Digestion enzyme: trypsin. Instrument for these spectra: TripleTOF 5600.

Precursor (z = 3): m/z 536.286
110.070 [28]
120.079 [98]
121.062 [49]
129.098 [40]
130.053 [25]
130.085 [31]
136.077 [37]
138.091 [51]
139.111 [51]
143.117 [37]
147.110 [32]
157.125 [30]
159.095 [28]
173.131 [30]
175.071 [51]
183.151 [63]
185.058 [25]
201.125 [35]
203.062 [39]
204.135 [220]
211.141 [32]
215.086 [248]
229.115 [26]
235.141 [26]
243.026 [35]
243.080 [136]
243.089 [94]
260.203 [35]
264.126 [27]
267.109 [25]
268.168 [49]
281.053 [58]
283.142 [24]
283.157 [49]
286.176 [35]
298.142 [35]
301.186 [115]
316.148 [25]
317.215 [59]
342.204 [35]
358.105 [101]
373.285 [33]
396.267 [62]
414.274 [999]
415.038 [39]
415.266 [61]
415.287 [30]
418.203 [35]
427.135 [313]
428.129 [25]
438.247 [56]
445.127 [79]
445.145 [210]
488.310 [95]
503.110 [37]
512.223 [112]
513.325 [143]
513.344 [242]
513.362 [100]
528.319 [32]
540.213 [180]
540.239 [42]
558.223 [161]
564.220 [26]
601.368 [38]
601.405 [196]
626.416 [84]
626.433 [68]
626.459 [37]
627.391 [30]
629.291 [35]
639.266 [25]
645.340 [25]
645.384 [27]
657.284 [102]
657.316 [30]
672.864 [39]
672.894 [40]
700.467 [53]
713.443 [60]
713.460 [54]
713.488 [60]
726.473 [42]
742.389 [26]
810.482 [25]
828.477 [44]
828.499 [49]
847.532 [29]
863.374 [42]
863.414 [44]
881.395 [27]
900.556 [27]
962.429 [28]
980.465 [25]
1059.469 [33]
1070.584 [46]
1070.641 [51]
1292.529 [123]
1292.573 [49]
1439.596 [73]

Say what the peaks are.
y4+ = 414.274, y2+ = 204.135, y3+ = 301.186, internal IPG = 268.168, b6-H2O+ = 863.374, y5+ = 528.319, y1+ = 147.110, y1-NH3+ = 130.085, y6+ = 627.391, imm(H) = 110.070, b6+ = 881.395, b4-H2O+ = 564.220, internal WEHW = 639.266, b7+ = 980.465

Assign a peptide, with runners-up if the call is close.
  EWEHWLVVNIPGK | firm, 98%

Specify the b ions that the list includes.
b6 and b7.

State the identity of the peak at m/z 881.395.
The peak at m/z 881.395 is assigned to b6+, which represents the first 6 residues (EWEHWL), charge 1+.